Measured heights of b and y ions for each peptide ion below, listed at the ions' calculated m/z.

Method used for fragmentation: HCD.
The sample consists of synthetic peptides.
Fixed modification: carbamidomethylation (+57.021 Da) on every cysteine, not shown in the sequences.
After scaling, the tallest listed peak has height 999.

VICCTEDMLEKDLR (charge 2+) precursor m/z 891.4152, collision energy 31
> 175.12 [180] "y1"
> 213.16 [180] "b2"
> 288.20 [999] "y2"
> 373.19 [200] "b3"
> 403.23 [150] "y3"
> 531.32 [200] "y4"
> 660.37 [180] "y5"
> 705.32 [150] "y11^2"
> 773.45 [200] "y6"
> 785.34 [849] "y12^2"
> 841.88 [130] "y13^2"
> 904.49 [340] "y7"
> 1019.52 [300] "y8"
> 1148.56 [240] "y9"
> 1249.61 [390] "y10"
> 1409.64 [270] "y11"
> 1569.67 [130] "y12"

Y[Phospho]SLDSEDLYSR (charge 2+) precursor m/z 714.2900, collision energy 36
> 175.12 [270] "y1"
> 262.15 [300] "y2"
> 331.07 [280] "b2"
> 425.21 [320] "y3"
> 444.15 [20] "b3"
> 538.30 [709] "y4"
> 559.18 [20] "b4"
> 653.33 [420] "y5"
> 782.37 [260] "y6"
> 869.40 [979] "y7"
> 984.43 [999] "y8"
> 1097.51 [360] "y9"
> 1184.54 [100] "y10"

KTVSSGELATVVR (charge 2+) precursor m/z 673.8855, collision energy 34
> 175.12 [190] "y1"
> 230.15 [100] "b2"
> 274.19 [40] "y2"
> 329.22 [50] "b3"
> 373.26 [30] "y3"
> 416.25 [20] "b4"
> 474.30 [50] "y4"
> 545.34 [110] "y5"
> 658.42 [190] "y6"
> 689.35 [20] "b7"
> 787.47 [70] "y7"
> 844.49 [310] "y8"
> 931.52 [440] "y9"
> 974.52 [20] "b10"
> 1018.55 [999] "y10"
> 1073.58 [30] "b11"
> 1117.62 [699] "y11"
> 1218.67 [609] "y12"